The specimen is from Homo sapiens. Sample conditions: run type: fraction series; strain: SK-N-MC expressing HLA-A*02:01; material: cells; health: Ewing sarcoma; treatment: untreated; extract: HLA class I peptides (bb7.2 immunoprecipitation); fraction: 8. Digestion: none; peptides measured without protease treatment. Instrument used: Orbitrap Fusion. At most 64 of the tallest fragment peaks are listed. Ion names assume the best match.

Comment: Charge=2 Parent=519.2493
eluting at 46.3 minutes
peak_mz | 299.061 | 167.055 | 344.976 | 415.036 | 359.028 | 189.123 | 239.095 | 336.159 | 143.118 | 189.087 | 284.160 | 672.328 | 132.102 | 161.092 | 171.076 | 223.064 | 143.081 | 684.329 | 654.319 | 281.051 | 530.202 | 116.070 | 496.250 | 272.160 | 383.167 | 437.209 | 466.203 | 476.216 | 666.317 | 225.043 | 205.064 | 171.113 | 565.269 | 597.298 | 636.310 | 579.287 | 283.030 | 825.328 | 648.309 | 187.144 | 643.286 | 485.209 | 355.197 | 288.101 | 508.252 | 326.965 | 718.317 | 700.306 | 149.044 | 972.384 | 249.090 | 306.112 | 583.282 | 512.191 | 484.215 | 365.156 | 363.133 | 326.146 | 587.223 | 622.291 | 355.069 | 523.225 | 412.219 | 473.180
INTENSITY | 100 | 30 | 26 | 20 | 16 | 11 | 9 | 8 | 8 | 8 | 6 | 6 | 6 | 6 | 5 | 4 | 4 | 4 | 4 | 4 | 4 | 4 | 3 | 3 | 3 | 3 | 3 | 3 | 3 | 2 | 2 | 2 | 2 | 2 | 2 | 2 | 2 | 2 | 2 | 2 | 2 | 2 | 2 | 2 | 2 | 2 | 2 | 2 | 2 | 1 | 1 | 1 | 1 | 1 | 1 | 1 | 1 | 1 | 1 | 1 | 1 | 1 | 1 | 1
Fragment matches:
| m/z | ion |
|---|---|
| 132.102 | y1 |
| 189.123 | y2 |
| 336.159 | y3 |
| 437.209 | y4 |
| 565.269 | y6 |
| 622.291 | y7 |
| 189.087 | b2 |
| 171.113 | y2-18 |
| 272.160 | y3-64 |
| 476.216 | y5-18 |
| 672.328 | y9-64 |
| 718.317 | y9-18 |
| 171.076 | b2-18 |
| 284.160 | b3-18 |
| 583.282 | b8-18 |
| 684.329 | b9-18 |
| 161.092 | a2 |
Top hit: STLGGGAGTM(+15.99)GL
Assignment confidence: near certain
Modifications: oxidation on M10 | Formula: C41H72N12O17S | Mass error: -1.8 ppm | Cleavages seen: 7 of 11 | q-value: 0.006 | Order not shown by the fragments: S1-T2, L3-G5, A7-G8